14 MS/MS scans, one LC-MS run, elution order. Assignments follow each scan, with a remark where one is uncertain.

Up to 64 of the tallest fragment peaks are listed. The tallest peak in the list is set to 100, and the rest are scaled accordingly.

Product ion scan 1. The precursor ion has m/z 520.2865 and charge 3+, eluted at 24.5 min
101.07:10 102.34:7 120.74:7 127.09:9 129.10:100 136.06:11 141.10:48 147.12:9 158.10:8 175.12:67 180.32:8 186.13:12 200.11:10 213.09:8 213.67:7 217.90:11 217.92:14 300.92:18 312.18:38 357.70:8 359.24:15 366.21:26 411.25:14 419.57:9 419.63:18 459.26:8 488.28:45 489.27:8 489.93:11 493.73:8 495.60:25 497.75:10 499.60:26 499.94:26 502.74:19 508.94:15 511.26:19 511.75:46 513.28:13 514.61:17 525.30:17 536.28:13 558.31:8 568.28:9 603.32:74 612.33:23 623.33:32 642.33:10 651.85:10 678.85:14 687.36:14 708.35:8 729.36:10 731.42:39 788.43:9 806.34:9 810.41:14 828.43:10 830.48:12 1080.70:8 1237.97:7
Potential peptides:
1) K[+57.0215]QAQESVKDEAIR: low, 60%
2) [+57.0215]-KQAQESVKDEAIR: very low, 30%
These differ only in where the modification sits.
Taxon: Brochothrix thermosphacta
Assignments (top candidate): imm(Q) (101.07), y1-NH3+ (158.10), y1+ (175.12), y6-NH3++ (357.70), y3+ (359.24), y6++ (366.21), y8++ (459.26), y4+ (488.28), b4+ (513.28), prec-NH3+++ (514.61), b9++ (536.28), y5+ (603.32), y11++ (623.33), b5+ (642.33), y12-NH3++ (678.85), y12++ (687.36), b6+ (729.36), y6+ (731.42), b7-H2O+ (810.41), b7+ (828.43), y7+ (830.48)

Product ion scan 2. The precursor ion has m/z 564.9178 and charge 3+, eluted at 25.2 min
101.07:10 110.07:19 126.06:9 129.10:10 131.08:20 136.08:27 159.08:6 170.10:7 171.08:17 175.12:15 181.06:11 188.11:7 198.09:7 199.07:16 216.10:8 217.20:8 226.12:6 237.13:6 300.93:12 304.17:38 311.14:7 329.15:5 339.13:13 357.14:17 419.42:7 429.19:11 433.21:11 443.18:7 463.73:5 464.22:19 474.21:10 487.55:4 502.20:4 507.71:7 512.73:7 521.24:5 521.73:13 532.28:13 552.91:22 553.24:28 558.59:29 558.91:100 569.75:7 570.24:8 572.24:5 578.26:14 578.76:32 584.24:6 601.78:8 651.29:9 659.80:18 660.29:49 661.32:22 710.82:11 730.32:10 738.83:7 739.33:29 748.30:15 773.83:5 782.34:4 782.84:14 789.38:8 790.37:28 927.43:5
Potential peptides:
1) QSGTYNDHEQ[+0.9840]VEER: high, 98%
Precursor error: +17.3 ppm; Taxon: Brochothrix thermosphacta; Order not shown by the fragments: none
Assignments: a1+ (101.07), imm(H) (110.07), internal GT-CO (131.08), imm(Y) (136.08), internal GT (159.08), y1+ (175.12), a2+ (188.11), b2-H2O+ (198.09), b2-NH3+ (199.07), b2+ (216.10), y2+ (304.17), b4-NH3+ (357.14), y3+ (433.21), b8-H2O++ (443.18), y7++ (464.22), y11+++ (474.21), b9-H2O++ (507.71), y8-H2O++ (512.73), y8++ (521.73), y4+ (532.28), prec-H2O+++ (558.91), y9-H2O++ (569.75), y9-NH3++ (570.24), b10-H2O++ (572.24), y9++ (578.76), b6+ (651.29), y10++ (660.29), y5+ (661.32), y11++ (710.82), y12-H2O++ (730.32), y12++ (739.33), b7-H2O+ (748.30), y13-H2O++ (773.83), y13++ (782.84), y6+ (790.37), y7+ (927.43)

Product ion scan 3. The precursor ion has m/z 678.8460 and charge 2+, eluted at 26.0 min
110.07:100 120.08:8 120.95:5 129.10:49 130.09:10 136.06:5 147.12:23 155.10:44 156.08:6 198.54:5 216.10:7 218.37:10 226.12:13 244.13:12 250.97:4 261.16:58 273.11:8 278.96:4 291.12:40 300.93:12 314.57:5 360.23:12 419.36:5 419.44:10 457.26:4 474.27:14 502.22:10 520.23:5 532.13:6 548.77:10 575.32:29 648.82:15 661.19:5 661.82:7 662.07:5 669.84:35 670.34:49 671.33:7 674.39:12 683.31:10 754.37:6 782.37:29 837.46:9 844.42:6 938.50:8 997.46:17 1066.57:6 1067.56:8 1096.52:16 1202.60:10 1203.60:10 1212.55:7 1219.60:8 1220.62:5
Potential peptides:
1) HH[+15.9949]QTYVTNVNK: low, 50%
2) H[+15.9949]HQTYVTNVNK: very low, 20%
These differ only in where the modification sits.
Assignments (top candidate): imm(H) (110.07), y1-H2O+ (129.10), y1-NH3+ (130.09), y1+ (147.12), internal TN (216.10), y2-NH3+ (244.13), y2+ (261.16), b2-H2O+ (273.11), b2+ (291.12), y3+ (360.23), y4+ (474.27), b4-H2O+ (502.22), b4+ (520.23), b9++ (548.77), y5+ (575.32), prec-H2O++ (669.84), prec-NH3++ (670.34), y6+ (674.39), b5+ (683.31), a6+ (754.37), b6+ (782.37), y7+ (837.46), y8+ (938.50), b8+ (997.46), y9+ (1066.57), b9+ (1096.52), y10-NH3+ (1202.60), y10-NH3+ 13C (1203.60)

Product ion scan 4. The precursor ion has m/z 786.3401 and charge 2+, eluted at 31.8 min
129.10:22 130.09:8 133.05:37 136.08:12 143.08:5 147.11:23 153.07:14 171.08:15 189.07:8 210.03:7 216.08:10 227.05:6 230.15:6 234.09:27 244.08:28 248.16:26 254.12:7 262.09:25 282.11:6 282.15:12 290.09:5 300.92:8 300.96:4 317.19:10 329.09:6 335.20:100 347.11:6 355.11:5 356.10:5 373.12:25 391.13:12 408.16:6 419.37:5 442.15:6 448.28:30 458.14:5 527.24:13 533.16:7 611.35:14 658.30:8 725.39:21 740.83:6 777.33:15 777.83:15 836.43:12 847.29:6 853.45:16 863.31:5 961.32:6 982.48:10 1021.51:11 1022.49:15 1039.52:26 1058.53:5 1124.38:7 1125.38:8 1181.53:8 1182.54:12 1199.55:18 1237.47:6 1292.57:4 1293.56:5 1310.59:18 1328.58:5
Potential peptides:
1) C[+57.0215]TE[-18.0106]C[+57.0215]GEQNYISTK: fairly high, 85%
Precursor error: +16.8 ppm; Taxon: Brochothrix thermosphacta; Order not shown by the fragments: C1-T2, G5-E6
Assignments: y1-H2O+ (129.10), y1-NH3+ (130.09), a1+ (133.05), imm(Y) (136.08), y1+ (147.11), y2-H2O+ (230.15), a2+ (234.09), b2-H2O+ (244.08), y2+ (248.16), b2+ (262.09), y3-H2O+ (317.19), internal E[-18.0106]C[+57.0215]G (329.09), y3+ (335.20), internal C[+57.0215]GE (347.11), b3-H2O+ (355.11), b3+ (373.12), y4+ (448.28), internal E[-18.0106]C[+57.0215]GE (458.14), b4+ (533.16), y5+ (611.35), y6+ (725.39), prec-H2O++ (777.33), prec-NH3++ (777.83), y7-NH3+ (836.43), b7+ (847.29), y7+ (853.45), b8+ (961.32), y9-H2O+ (1021.51), y9-NH3+ (1022.49), y9+ (1039.52), b9+ (1124.38), b9+ 13C (1125.38), y10-H2O+ (1181.53), y10-NH3+ (1182.54), y10+ (1199.55), b10+ (1237.47), y11-H2O+ (1292.57), y11-NH3+ (1293.56), y11+ (1310.59)

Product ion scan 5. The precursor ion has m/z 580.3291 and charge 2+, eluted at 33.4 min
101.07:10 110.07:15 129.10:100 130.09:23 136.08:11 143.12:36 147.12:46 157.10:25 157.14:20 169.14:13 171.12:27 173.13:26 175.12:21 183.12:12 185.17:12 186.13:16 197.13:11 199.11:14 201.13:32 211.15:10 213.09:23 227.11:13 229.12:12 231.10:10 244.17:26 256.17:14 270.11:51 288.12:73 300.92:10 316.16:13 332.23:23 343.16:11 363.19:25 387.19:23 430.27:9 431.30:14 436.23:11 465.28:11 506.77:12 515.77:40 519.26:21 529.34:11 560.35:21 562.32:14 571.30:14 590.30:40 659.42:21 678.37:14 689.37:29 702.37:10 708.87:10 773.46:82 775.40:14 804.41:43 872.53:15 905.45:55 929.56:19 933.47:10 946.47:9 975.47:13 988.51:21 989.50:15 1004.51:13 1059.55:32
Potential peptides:
1) [+27.9949]-TTGVNVEVGKK: medium, 75%
2) T[+27.9949]TGVNVEVGKK: very low, 5%
3) TT[+27.9949]GVNVEVGKK: very low, 5%
These differ only in where the modification sits.
Assignments (top candidate): y1-H2O+ (129.10), y1-NH3+ (130.09), y1+ (147.12), b2-H2O+ (213.09), b2+ (231.10), b3-H2O+ (270.11), b3+ (288.12), y3+ (332.23), internal NVE (343.16), b4+ (387.19), y4+ (431.30), y9++ (465.28), y5+ (560.35), y6+ (659.42), y7+ (773.46), y8+ (872.53), y9+ (929.56)

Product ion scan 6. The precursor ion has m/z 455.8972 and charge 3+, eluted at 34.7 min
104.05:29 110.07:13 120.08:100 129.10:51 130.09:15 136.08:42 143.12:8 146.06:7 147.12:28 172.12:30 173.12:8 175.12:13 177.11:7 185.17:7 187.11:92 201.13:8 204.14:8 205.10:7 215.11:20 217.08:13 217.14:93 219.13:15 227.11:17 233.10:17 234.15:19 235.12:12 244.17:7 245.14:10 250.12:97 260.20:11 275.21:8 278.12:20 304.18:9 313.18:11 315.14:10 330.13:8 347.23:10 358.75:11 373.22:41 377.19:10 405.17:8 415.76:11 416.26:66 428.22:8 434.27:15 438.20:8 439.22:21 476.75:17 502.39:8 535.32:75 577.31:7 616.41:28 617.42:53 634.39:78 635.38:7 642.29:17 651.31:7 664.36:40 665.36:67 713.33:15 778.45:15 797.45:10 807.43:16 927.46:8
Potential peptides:
1) FGPHTLAGD[-18.0106]DPTR: very low, 35%
2) FGPHTLAGDD[-18.0106]PTR: very low, 35%
These differ only in where the modification sits.
Assignments (top candidate): imm(H) (110.07), imm(F) (120.08), y1+ (175.12), a2+ (177.11), b2+ (205.10), y3+ (373.22), y6+ (642.29), y7+ (713.33), y9+ (927.46)

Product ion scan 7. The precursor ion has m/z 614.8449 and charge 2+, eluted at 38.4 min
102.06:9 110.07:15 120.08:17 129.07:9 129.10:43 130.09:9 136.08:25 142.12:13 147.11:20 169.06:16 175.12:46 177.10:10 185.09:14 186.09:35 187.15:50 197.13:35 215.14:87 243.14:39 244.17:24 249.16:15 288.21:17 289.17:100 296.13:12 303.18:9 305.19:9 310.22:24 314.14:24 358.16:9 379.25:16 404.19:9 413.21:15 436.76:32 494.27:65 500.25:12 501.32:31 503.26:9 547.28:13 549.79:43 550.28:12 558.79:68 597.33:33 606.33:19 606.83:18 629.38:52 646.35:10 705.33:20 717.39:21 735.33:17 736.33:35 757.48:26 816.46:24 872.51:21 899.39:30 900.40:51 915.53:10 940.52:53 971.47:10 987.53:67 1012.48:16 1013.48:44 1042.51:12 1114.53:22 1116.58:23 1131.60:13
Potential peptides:
1) LRDDVLLN[+0.9840]NR: very low, 35%
Assignments: y1+ (175.12), y2+ (289.17), y3+ (404.19), b4+ (500.25), y9-NH3++ (549.79), prec-NH3++ (606.33), b8+ (940.52)

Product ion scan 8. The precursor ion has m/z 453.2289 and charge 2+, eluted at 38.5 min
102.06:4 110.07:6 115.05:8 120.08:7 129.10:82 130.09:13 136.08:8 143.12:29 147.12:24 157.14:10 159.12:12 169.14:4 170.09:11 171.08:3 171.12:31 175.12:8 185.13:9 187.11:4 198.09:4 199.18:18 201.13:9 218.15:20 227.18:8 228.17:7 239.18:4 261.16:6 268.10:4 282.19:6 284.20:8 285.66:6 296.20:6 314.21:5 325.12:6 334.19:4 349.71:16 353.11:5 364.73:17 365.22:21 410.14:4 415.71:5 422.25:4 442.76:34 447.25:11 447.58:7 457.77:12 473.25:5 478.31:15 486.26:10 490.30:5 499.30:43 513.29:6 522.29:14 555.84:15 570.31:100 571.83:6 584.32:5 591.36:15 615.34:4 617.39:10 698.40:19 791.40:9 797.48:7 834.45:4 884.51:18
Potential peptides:
1) GGD[-18.0106]DTLFAK: very low, 30%
2) GGDD[-18.0106]TLFAK: very low, 30%
3) GGDDT[-18.0106]LFAK: very low, 25%
These differ only in where the modification sits.
Assignments (top candidate): b2+ (115.05), imm(F) (120.08), y1-H2O+ (129.10), y1-NH3+ (130.09), y1+ (147.12), y2-NH3+ (201.13), y2+ (218.15), y3+ (365.22), b5-H2O+ (410.14), y8-H2O++ (415.71), y4+ (478.31), y7+ (791.40)

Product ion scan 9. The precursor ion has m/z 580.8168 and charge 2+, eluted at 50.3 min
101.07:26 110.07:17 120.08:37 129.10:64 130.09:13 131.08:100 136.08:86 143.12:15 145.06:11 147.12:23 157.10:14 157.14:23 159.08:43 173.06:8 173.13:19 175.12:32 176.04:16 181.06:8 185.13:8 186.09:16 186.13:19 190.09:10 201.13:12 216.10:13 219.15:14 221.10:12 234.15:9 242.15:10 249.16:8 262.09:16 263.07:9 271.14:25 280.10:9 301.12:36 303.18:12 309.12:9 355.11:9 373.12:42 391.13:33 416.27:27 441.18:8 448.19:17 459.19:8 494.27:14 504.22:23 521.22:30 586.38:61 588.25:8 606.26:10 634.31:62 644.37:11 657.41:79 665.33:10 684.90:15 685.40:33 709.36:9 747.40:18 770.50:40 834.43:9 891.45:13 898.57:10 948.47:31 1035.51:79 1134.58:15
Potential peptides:
1) [+27.9949]-M[+15.9949]SQLAGIIQR: medium, 70%
2) M[+15.9949]S[+27.9949]QLAGIIQR: very low, 20%
These differ only in where the modification sits.
Taxon: Brochothrix thermosphacta
Assignments (top candidate): imm(Q) (101.07), y1+ (175.12), b1+ (176.04), internal LAG (242.15), b2+ (263.07), y2+ (303.18), b3-H2O+ (373.12), b3+ (391.13), y3+ (416.27), b4+ (504.22), y5+ (586.38), y6+ (657.41), y7+ (770.50), y8+ (898.57)

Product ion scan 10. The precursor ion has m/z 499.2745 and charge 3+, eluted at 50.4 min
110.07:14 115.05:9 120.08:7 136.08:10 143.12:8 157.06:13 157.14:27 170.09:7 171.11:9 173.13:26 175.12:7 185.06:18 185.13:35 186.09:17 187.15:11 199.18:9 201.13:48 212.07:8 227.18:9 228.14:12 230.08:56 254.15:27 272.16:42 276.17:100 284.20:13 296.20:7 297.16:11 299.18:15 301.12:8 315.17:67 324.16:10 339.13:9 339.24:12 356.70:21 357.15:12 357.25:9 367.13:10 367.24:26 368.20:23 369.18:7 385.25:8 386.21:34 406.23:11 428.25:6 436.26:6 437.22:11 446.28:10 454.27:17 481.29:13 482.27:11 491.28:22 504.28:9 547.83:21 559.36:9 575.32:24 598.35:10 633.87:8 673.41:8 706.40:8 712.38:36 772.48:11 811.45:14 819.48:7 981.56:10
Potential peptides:
1) NN[+0.9840]ATLGLVHAIDTR: medium, 65%
2) N[+0.9840]NATLGLVHAIDTR: very low, 35%
These differ only in where the modification sits.
Taxon: Brochothrix thermosphacta
Assignments (top candidate): imm(H) (110.07), y1+ (175.12), b2-H2O+ (212.07), b2+ (230.08), internal TLG-H2O (254.15), internal TLG (272.16), y2+ (276.17), internal LGL (284.20), b3+ (301.12), y6++ (356.70), internal TLGL (385.25), y7++ (406.23), internal HAID (437.22), y9++ (491.28), y4+ (504.28), y10++ (547.83), y5+ (575.32), y11++ (598.35), y12++ (633.87), y6+ (712.38), y7+ (811.45), y9+ (981.56)

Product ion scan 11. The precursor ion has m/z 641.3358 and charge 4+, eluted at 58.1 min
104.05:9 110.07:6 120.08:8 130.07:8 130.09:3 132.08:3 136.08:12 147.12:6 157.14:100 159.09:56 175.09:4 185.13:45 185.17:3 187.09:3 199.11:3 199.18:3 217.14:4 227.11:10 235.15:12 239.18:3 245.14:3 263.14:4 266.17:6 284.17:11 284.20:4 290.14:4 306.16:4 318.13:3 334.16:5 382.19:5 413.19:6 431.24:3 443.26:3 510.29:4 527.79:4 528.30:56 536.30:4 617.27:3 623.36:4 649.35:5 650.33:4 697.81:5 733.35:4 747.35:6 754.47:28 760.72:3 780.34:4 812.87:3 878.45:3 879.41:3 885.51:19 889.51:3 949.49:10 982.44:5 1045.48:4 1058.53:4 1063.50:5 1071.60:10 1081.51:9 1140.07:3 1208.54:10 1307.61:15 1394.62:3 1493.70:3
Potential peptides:
1) AIVYEN[-17.0265]GPHVTTPEWMLLPFHK: medium, 65%
Assignments: imm(M) (104.05), imm(H) (110.07), imm(F) (120.08), y1-NH3+ (130.09), imm(Y) (136.08), y1+ (147.12), a2+ (157.14), imm(W) (159.09), b2+ (185.13), internal TP (199.11), internal ML-CO (217.14), internal PE (227.11), internal VY-CO (235.15), internal ML (245.14), internal VY (263.14), y2-H2O+ (266.17), y2+ (284.17), b3+ (284.20), internal WM-CO (290.14), internal WM (318.13), internal PFH (382.19), internal PEW (413.19), y3+ (431.24), y7++ (443.26), y4-H2O+ (510.29), y8-NH3++ (527.79), y4+ (528.30), y8++ (536.30), y10++ (649.35), y6+ (754.47), y7+ (885.51), y18++ (1058.53), y8+ (1071.60), b20++ (1140.07)

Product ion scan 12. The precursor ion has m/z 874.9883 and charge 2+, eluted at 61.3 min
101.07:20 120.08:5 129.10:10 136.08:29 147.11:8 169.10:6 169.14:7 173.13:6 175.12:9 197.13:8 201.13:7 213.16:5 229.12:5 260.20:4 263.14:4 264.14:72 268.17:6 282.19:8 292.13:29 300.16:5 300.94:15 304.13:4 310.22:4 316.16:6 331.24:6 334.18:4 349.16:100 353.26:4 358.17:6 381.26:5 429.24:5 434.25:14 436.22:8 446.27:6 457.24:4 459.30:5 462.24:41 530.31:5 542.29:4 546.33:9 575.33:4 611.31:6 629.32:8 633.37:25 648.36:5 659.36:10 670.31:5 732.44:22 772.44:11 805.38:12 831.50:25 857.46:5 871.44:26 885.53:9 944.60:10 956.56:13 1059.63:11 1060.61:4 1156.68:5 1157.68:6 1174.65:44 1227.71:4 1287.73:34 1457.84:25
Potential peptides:
1) [+57.0215]-AYGLIDDIVVSSQALK: medium, 70%
Assignments: a1+ (101.07), y1-H2O+ (129.10), imm(Y) (136.08), y1+ (147.11), internal ID-CO (201.13), internal IV (213.16), internal ID (229.12), y2+ (260.20), a2+ (264.14), b2+ (292.13), y3+ (331.24), internal YGL (334.18), b3+ (349.16), a4+ (434.25), internal LIDD (457.24), y4+ (459.30), b4+ (462.24), y10++ (530.31), y5+ (546.33), b5+ (575.33), y6+ (633.37), y7+ (732.44), b7+ (805.38), y8+ (831.50), y9+ (944.60), y10+ (1059.63), y11+ (1174.65), y12+ (1287.73), y14+ (1457.84)

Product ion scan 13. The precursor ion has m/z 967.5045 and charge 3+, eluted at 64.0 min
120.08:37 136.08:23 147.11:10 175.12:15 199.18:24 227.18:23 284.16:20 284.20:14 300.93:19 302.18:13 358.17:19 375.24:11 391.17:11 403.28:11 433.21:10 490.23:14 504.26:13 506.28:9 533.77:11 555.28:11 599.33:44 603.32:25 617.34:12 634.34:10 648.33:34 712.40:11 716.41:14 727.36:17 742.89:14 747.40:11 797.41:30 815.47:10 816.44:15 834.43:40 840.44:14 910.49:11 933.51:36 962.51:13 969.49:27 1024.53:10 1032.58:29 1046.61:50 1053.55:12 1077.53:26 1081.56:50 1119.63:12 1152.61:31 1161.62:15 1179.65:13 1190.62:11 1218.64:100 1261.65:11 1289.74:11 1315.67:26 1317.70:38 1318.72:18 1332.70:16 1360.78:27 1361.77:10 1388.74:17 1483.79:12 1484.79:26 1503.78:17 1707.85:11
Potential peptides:
1) EM[+15.9949]VTHLIEPLFSGIYAGNLYQMSLR via the M+2 peak: fairly high, 85%
2) EMVTH[+15.9949]LIEPLFSGIYAGNLYQMSLR via the M+2 peak: very low, 15%
These differ only in where the modification sits.
Taxon: Brochothrix thermosphacta; Order not shown by the fragments: E1-L6, L10-I14, S23-L24
Assignments (top candidate): imm(F) (120.08), imm(Y) (136.08), y1+ (175.12), y3+ (375.24), y8-NH3++ (504.26), y4+ (506.28), b9++ (533.77), y5+ (634.34), b6+ (727.36), y6+ (797.41), b7+ (840.44), y7+ (910.49), b8+ (969.49), y8+ (1024.53), y9+ (1081.56), y10+ (1152.61), b10-H2O+ (1161.62), y11+ (1315.67)

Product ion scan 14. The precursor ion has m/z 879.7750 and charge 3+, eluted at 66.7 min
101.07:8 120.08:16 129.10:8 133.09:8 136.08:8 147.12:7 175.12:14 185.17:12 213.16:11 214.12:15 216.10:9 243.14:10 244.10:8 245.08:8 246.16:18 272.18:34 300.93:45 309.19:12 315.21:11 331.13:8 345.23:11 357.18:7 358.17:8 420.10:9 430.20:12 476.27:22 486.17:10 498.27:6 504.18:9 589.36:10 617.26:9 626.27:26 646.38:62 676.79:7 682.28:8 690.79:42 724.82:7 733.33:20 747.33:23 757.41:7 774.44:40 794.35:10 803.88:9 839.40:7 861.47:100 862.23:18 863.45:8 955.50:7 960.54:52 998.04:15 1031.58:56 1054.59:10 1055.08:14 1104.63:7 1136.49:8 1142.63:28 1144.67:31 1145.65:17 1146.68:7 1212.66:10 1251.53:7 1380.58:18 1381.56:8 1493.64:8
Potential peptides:
1) IENQEGVDNIDEILAVSQGLMVAR, carrying an aluminium ion in place of three protons (+23.958 Da) at an undetermined site: fairly high, 90%
Taxon: Brochothrix thermosphacta
Assignments: imm(Q) (101.07), y1+ (175.12), internal SQ (216.10), b2+ (243.14), internal EN (244.10), internal DE (245.08), y2+ (246.16), y3+ (345.23), b3+ (357.18), internal IDE (358.17), y4+ (476.27), y5+ (589.36), y6+ (646.38), y7-NH3+ (757.41), y7+ (774.44), y8+ (861.47), y9+ (960.54), y10+ (1031.58), b10+ (1136.49), y11+ (1144.67), b11+ (1251.53), b12+ (1380.58), b13+ (1493.64)

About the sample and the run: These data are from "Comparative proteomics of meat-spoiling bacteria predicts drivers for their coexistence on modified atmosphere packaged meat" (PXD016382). Recorded for this sample: material: bacterial cells; medium: meat simulation medium; time: exponential growth phase. The digestion used trypsin. Spectra from Q Exactive HF-X, fragmentation method HCD.